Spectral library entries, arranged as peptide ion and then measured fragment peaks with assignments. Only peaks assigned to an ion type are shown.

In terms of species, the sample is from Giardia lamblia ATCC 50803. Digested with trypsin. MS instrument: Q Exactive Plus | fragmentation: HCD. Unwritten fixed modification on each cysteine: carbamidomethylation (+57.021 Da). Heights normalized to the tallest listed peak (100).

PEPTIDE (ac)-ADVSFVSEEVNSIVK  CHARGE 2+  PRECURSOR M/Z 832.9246
120.081	15	F immonium
129.102	6	y(1)-H2O
130.086	5	y(1)-NH3
147.113	17	y(1)
187.107	19	int VS
201.123	5	int SI
207.113	4	int SF-CO
229.081	23	b(2)
235.107	17	int SF
246.181	10	y(2)
300.155	26	a(3)
328.149	34	b(3)
397.172	100	b(4)-H2O
415.181	24	b(4)
446.296	11	y(4)
544.240	40	b(5)-H2O
560.341	15	y(5)
562.248	5	b(5)
659.407	11	y(6)
661.316	5	b(6)
788.447	12	y(7)
917.502	6	y(8)
1004.527	52	y(9)
1103.598	27	y(10)
1250.665	12	y(11)
1337.690	23	y(12)
ID confidence: 99%

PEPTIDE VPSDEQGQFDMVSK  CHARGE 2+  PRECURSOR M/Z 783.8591
120.081	28	F immonium
129.102	100	y(1)-H2O
130.086	20	y(1)-NH3
147.113	37	y(1)
169.134	30	a(2)
197.129	27	b(2)
216.134	18	y(2)-H2O
234.145	79	y(2)
300.119	13	int PSD
333.213	24	y(3)
399.188	10	b(4)
429.162	19	int PSDE
448.185	15	int GQFD
464.254	21	y(4)
557.221	12	int PSDEQ
725.326	11	y(13)-H2O 2+
726.347	20	y(6)
734.324	80	y(13) 2+
911.429	34	y(8)
1039.497	15	y(9)
1103.458	16	b(10)
1283.566	11	y(11)
1370.591	25	y(12)
ID confidence: 99%

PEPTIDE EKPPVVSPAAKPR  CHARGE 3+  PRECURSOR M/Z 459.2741
102.055	10	a(1)
158.093	44	y(1)-NH3
175.120	33	y(1)
240.135	43	b(2)-H2O
256.129	20	int SPA
272.172	17	y(2)
294.181	13	int PPV
296.197	8	int PVV
320.201	24	y(6) 2+
341.212	20	y(10) 3+
373.561	78	y(11) 3+
393.250	8	int PPVV
413.251	9	y(8) 2+
471.303	14	y(4)
480.281	9	int PPVVS
511.312	50	y(10) 2+
533.305	8	b(5)-H2O
542.341	12	y(5)
559.838	100	y(11) 2+
639.397	40	y(6)
726.425	21	y(7)
825.500	18	y(8)
ID confidence: 99%